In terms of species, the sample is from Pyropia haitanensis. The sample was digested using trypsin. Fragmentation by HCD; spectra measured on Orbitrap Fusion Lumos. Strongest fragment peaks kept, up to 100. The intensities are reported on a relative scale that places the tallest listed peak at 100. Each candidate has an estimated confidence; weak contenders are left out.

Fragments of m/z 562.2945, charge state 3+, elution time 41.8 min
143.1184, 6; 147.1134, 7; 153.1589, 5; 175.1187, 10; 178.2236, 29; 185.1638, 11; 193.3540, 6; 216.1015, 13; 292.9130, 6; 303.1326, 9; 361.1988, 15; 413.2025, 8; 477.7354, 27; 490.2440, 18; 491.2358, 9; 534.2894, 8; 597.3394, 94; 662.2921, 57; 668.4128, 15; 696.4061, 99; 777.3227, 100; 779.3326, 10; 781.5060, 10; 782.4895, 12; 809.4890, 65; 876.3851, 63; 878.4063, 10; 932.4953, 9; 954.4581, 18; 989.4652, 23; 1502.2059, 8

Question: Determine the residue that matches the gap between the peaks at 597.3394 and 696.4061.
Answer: The spacing comes out at 99.0667. That corresponds to valine (V), residue mass 99.0684.

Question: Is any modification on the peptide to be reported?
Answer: No, none.

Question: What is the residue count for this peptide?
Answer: 14 residues long.

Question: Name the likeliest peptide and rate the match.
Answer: RLPTEVLVDGDEWR
Confidence in the match: 99%

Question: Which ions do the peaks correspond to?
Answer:
175.1187 → y(1)
303.1326 → y(4)^2
361.1988 → y(2)
490.2440 → y(3)
597.3394 → b(5)
662.2921 → y(5)
668.4128 → a(6)
696.4061 → b(6)
777.3227 → y(6)
809.4890 → b(7)
876.3851 → y(7)
989.4652 → y(8)

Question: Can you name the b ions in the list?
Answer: b5, b6 and b7.

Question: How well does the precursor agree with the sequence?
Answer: Against the calculated m/z of 562.2933, the error is +2.2 ppm.

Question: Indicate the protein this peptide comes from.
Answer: Uncharacterized protein (I4F81_002914, A0ACC3BQP7, Pyropia yezoensis), residues 477 to 490.